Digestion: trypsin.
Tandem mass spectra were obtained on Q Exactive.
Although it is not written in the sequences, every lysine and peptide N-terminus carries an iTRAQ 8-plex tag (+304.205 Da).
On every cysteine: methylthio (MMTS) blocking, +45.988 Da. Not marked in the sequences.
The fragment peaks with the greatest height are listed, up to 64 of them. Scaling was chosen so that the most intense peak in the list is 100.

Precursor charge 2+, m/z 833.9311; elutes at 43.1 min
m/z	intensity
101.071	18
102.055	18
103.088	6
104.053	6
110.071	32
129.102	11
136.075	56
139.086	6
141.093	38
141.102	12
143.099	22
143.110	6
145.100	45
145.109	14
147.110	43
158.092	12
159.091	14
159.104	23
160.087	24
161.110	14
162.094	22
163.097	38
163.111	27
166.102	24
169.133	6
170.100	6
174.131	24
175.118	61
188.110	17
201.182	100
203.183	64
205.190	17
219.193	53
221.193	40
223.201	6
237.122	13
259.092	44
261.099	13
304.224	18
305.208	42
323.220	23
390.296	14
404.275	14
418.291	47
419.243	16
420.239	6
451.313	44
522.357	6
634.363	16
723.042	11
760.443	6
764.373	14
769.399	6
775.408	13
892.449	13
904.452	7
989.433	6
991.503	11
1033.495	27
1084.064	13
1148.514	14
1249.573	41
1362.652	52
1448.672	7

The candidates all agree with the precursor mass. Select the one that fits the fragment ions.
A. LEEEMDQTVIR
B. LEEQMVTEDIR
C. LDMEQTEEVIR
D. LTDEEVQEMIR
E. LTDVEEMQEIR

Answer: D (LTDEEVQEMIR). For the b and y ions, the match counts are 4 for A, 4 for B, 3 for C, 10 for D and 6 for E.

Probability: 99%
Explained peaks: [(175.118, "y1 +R"), (419.243, "y3 +MI"), (775.408, "y6 +VQE"), (904.452, "y7 +E"), (1033.495, "y8 +E"), (1148.514, "y9 +D"), (1249.573, "y10 +T"), (418.291, "b1 +L"), (634.363, "b3 +TD"), (892.449, "b5 +EE"), (991.503, "b6 +V"), (158.092, "y1-NH3"), (1362.652, "b9-NH3"), (390.296, "a1"), (101.071, "Imm-Q"), (102.055, "Imm-E"), (104.053, "Imm-M")]